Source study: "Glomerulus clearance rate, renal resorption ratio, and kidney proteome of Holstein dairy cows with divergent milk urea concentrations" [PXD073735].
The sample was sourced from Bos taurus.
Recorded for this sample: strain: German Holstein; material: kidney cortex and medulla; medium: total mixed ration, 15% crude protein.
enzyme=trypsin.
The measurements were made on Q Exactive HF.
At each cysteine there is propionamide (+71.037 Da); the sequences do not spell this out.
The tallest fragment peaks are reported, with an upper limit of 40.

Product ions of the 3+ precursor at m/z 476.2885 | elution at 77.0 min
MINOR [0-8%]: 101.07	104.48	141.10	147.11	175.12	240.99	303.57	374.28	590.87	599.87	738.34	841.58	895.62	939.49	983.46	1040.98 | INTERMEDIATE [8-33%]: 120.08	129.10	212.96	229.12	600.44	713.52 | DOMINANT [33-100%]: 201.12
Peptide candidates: {"DLEDLQILIKVK": "near certain, 99%"}
Elemental formula: C65H115N15O20
Explained intensity: 70%
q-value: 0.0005
Protein match: Aconitate hydratase, mitochondrial (ACO2, P20004)
Fragment annotation: immonium Q at 101.07; y1-H2O at 129.10; y1 at 147.11; a2 at 201.12; b2 at 229.12; y3 at 374.28; y10-H2O 2+ at 590.87; y10 2+ at 599.87; y5 at 600.44; y6 at 713.52; y7 at 841.58